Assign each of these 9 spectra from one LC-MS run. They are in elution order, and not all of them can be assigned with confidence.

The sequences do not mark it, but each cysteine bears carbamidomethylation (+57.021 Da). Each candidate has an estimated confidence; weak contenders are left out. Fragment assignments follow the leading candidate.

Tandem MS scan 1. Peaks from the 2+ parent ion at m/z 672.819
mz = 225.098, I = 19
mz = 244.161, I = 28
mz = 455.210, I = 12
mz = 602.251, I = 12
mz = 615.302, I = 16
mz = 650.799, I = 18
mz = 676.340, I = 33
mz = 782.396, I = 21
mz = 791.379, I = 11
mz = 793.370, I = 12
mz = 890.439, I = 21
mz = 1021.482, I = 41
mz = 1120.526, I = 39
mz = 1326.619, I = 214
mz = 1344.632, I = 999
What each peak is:
mz,ion
225.098,b2
244.161,y2
455.210,b4
676.340,y6
791.379,y7
890.439,y8
1021.482,y9
1120.526,y10
1344.632,p
Call: HSVMVDNFGNPK (fairly confident, 90%)

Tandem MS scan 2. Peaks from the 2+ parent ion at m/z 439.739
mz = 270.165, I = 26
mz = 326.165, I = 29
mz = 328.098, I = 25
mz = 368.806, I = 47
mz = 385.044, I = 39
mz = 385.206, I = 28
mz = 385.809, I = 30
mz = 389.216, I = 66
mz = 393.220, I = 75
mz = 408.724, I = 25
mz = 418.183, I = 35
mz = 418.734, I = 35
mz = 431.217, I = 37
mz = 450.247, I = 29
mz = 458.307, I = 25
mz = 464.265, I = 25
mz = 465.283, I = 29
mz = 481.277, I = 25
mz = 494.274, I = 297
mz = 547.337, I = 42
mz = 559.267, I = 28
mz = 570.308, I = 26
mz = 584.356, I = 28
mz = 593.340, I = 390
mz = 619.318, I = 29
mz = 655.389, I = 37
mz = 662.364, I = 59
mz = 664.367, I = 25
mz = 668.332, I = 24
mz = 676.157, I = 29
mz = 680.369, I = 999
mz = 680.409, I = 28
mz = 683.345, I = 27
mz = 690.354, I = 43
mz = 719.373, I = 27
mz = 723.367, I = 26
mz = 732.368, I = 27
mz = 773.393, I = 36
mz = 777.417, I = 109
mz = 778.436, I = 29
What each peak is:
mz,ion
385.206,b4
389.216,y7++
393.220,y3
431.217,p-NH3++
494.274,y4
593.340,y5
662.364,y6-H2O
680.369,y6
777.417,y7
Call: TPSVTFAR (confident, 99%)

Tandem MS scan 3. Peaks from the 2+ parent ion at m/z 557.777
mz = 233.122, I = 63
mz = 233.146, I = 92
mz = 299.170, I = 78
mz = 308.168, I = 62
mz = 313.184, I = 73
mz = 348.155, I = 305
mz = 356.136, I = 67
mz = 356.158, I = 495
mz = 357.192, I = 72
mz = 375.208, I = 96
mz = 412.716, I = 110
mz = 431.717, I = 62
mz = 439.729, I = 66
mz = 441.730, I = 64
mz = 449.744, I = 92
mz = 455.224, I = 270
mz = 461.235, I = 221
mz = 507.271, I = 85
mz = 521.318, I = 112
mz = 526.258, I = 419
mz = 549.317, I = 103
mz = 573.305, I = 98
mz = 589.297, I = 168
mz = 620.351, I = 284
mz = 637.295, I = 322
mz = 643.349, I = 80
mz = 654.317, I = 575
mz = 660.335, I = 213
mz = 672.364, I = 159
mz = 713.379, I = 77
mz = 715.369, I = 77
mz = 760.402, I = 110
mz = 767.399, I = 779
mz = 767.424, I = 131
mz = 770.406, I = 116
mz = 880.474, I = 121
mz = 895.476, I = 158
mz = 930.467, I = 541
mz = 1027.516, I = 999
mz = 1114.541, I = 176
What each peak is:
mz,ion
299.170,internal QAV
313.184,internal LQA
348.155,b3
356.158,y3
439.729,b8-H2O++
455.224,y4
461.235,b4
526.258,y5
573.305,internal PYLQA
589.297,b5
637.295,y6-NH3
654.317,y6
660.335,b6
767.399,y7
930.467,y8
1027.516,y9
Call: SPYLQAVHAE (confident, 99%)

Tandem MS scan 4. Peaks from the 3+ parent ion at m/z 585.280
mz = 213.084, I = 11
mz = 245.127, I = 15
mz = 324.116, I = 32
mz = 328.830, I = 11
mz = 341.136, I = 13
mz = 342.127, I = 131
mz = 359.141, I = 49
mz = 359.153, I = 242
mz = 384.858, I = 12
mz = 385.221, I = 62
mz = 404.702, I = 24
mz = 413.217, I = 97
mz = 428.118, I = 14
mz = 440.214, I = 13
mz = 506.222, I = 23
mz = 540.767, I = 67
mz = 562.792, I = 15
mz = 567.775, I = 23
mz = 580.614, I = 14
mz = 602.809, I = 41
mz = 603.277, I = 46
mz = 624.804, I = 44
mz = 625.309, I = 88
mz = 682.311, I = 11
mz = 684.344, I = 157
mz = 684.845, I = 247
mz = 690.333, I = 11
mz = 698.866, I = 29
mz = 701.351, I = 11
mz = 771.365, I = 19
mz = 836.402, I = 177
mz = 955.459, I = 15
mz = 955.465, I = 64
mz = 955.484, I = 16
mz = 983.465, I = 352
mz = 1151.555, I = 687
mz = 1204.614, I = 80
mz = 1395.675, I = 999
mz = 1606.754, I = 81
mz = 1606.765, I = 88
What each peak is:
mz,ion
245.127,internal FP
342.127,y3-NH3
359.153,y3
413.217,internal FPAP
506.222,y4
540.767,b10++
567.775,b11-NH3++
603.277,y5
624.804,b12++
682.311,b7-NH3
771.365,y7
836.402,b8
955.465,a9
983.465,b9
1151.555,b11
1395.675,b13
1606.765,b15
Call: RPATSADHFPAPFPNE (fairly confident, 90%)

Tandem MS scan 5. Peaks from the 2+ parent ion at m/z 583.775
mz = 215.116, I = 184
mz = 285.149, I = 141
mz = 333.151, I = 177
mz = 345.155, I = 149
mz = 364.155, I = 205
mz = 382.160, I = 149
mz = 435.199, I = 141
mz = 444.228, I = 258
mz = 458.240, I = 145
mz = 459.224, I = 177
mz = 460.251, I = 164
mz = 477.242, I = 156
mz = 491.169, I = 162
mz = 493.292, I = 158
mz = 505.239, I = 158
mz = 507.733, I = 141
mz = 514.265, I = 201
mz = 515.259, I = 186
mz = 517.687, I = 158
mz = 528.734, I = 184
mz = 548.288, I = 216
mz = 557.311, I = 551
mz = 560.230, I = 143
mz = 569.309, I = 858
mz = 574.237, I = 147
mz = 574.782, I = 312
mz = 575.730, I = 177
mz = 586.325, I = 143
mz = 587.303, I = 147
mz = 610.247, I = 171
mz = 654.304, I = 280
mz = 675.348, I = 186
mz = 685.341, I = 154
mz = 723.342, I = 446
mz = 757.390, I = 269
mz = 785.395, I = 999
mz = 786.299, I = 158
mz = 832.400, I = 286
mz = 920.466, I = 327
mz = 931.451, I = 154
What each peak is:
mz,ion
382.160,y3
444.228,b4
458.240,internal CALL
557.311,b5
610.247,y7
785.395,b9
Call: VCALLGGGGYAE (doubtful, 35%)

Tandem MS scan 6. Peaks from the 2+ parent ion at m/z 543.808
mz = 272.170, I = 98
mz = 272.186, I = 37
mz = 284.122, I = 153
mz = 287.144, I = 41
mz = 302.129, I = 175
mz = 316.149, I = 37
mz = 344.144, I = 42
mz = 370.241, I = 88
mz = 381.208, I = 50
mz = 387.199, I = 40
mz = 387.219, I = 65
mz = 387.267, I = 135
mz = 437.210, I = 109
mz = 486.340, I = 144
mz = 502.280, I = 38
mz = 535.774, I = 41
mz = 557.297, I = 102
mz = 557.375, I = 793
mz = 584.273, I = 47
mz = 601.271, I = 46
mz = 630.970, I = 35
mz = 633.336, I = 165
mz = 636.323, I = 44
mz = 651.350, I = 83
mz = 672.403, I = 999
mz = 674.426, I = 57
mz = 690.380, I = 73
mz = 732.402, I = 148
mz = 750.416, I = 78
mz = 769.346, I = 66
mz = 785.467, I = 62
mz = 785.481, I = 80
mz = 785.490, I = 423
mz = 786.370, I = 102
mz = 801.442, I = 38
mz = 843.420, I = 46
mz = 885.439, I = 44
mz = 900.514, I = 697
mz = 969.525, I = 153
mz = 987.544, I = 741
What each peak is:
mz,ion
284.122,b3-H2O
302.129,b3
316.149,internal SDL
344.144,internal DLD
370.241,y3-NH3
387.267,y3
486.340,y4
557.375,y5
672.403,y6
785.490,y7
900.514,y8
969.525,y9-H2O
987.544,y9
Call: VSDLDAVLVR (confident, 99%)

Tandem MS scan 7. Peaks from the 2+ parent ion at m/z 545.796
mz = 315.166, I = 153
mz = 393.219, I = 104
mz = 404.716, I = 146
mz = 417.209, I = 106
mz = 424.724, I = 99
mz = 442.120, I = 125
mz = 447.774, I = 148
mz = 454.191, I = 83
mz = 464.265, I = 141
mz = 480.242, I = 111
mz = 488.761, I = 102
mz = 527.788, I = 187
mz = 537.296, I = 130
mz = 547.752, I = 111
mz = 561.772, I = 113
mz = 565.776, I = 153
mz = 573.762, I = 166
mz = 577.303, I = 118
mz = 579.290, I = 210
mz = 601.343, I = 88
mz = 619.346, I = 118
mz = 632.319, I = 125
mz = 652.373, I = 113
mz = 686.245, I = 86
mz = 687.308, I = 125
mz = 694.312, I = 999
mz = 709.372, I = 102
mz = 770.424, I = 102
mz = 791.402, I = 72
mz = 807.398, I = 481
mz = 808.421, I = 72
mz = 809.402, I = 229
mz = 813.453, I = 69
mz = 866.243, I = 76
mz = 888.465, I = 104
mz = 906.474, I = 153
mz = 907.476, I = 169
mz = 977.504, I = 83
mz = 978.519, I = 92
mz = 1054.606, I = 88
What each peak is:
mz,ion
393.219,y3
464.265,y4
480.242,y9-H2O++
579.290,y5
694.312,y6
807.398,y7
888.465,y8-H2O
906.474,y8
907.476,y8 M+1
977.504,y9
Call: LAVLDDAAFR (confident, 99%)

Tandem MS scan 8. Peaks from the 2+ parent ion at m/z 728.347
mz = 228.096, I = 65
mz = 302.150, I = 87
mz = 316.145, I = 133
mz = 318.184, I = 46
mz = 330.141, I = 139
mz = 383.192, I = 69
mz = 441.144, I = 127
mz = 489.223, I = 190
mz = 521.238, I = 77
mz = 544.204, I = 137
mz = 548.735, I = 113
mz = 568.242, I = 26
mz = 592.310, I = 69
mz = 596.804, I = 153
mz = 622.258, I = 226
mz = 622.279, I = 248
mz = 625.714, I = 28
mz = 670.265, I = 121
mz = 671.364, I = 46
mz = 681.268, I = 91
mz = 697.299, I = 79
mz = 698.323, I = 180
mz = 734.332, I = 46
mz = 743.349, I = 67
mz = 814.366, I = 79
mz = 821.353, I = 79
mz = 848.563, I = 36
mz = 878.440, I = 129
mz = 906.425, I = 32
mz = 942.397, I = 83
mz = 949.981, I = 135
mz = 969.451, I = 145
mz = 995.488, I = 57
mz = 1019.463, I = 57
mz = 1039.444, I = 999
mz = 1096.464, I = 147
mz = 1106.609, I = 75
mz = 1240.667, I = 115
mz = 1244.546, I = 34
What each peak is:
mz,ion
302.150,internal FGP
548.735,y9++
622.279,y10++
698.323,y5
942.397,y7
1039.444,y8
1096.464,y9
Call: IVFGPEDDFFNR (fairly confident, 90%)

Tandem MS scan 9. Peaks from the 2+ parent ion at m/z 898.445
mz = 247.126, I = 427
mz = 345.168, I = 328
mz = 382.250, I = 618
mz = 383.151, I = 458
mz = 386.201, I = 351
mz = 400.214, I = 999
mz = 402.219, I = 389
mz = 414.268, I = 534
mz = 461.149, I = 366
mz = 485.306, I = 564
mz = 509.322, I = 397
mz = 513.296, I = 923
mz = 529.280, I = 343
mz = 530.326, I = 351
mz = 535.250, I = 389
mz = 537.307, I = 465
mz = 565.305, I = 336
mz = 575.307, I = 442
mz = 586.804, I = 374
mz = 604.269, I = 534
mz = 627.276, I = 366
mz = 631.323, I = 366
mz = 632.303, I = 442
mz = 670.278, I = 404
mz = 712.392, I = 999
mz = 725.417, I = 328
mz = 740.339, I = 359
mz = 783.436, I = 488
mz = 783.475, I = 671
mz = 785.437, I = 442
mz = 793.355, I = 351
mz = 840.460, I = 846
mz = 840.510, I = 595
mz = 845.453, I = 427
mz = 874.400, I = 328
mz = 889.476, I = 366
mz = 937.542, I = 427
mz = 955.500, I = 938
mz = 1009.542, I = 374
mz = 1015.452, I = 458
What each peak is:
mz,ion
247.126,y2
400.214,b5
485.306,a6
513.296,b6
712.392,b8
783.436,b9
840.460,b10
Call: SAVAALQAAGFGQVDYVE (leaning, 80%)

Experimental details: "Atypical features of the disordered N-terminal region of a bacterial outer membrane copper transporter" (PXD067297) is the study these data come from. Sampled organism(s): Caulobacter vibrioides NA1000. The sample: strain: NA1000; medium: PYE. Proteolysis: trypsin. For these measurements the instrument was timsTOF Pro.